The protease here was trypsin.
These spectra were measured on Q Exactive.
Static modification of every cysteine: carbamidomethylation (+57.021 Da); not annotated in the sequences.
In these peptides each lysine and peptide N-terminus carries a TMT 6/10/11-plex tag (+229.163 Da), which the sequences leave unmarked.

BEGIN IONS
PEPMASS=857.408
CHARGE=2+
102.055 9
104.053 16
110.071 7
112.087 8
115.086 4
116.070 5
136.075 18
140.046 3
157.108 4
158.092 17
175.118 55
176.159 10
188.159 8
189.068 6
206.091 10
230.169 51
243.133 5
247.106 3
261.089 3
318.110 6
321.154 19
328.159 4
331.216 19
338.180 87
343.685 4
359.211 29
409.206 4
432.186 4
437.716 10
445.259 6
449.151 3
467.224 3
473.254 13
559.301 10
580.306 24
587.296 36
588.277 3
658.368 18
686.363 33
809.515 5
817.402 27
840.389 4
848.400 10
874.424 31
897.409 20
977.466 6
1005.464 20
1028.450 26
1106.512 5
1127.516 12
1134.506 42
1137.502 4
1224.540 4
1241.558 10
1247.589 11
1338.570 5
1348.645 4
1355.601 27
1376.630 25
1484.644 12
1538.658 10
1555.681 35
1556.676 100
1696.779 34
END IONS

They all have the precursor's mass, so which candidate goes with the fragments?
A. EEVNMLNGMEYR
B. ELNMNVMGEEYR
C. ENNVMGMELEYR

C = ENNVMGMELEYR.

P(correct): 99%
Assigned peaks: 338.18 (y2+); 175.12 (y1+); 230.17 (whole tag); 1134.51 (b8+); 587.30 (b3+); 686.36 (b4+); 874.42 (b6+); 359.21 (b1+); 1355.60 (y11+); 817.40 (b5+); 1028.45 (y8+); 1376.63 (b10+); 580.31 (y4+); 897.41 (y7+); 1005.46 (b7+); 331.22 (a1+); 321.15 (y2-NH3+); 136.08 (imm. Y); 658.37 (a4+); 158.09 (y1-NH3+); 104.05 (imm. M); 473.25 (b2+); 1127.52 (y9+); 1247.59 (b9+); 559.30 (a3+); 1241.56 (y10+); 848.40 (precursor-H2O++); 102.06 (imm. E); 112.09 (imm. R-NH3); 189.07 (MG internal); 977.47 (a7+); 318.11 (GME internal); 445.26 (a2+); 1338.57 (y11-NH3+); 1106.51 (a8+); 243.13 (EL internal); 840.39 (y6+); 328.16 (NNV internal); 1224.54 (y10-NH3+); 1348.65 (a10+); 157.11 (y1-H2O+); 467.22 (y3+); 261.09 (ME internal); 449.15 (MGME internal)